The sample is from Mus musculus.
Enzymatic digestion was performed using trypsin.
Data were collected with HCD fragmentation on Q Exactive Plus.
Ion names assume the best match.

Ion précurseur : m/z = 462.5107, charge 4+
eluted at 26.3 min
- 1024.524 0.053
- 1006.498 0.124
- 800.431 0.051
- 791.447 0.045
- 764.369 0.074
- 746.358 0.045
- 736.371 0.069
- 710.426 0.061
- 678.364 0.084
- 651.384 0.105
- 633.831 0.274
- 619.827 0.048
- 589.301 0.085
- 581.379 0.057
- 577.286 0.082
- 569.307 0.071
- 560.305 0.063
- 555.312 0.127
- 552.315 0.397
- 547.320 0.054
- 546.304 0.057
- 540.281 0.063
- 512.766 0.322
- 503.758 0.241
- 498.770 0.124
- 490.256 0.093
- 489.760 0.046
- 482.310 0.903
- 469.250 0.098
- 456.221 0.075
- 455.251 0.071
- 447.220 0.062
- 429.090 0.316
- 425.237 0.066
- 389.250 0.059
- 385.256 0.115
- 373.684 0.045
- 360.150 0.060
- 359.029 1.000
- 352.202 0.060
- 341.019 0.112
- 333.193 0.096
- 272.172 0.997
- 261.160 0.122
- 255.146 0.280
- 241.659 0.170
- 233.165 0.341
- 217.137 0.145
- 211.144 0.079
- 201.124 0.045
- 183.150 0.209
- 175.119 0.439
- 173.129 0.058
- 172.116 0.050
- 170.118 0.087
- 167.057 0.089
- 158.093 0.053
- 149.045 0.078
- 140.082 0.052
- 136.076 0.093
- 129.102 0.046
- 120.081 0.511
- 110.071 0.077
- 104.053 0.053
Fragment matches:
- y(1), 175.119
- y(2), 272.172
- y(3), 385.256
- y(4), 482.310
- y(4)++, 241.659
- y(5), 581.379
- y(6), 710.426
- b(2), 261.160
- b(6), 800.431
- b(7)++, 469.250
- b(8), 1024.524
- b(8)++, 512.766
- b(9)++, 569.307
- b(10)++, 633.831
- y(1)-NH3, 158.093
- y(2)-NH3, 255.146
- b(8)-H2O++, 503.758
- b(9)-H2O++, 560.305
- a(2), 233.165
- internal SI-CO, 173.129
- internal PI-CO, 183.150
- internal SI, 201.124
- internal PI, 211.144
- internal STHK[hydroxyisobutyryl], 540.281
- internal K[hydroxyisobutyryl]HSI, 552.315
- imm. H, 110.071
- imm. F, 120.081
First choice: LFSTHK[hydroxyisobutyryl]HSIEVPIPR
Certainty: 85%
PTMs: hydroxyisobutyrylation on K6
Mass error: +1.9 ppm
Bonds covered: 10 of 14
Measured neutral mass: 1846.014 Da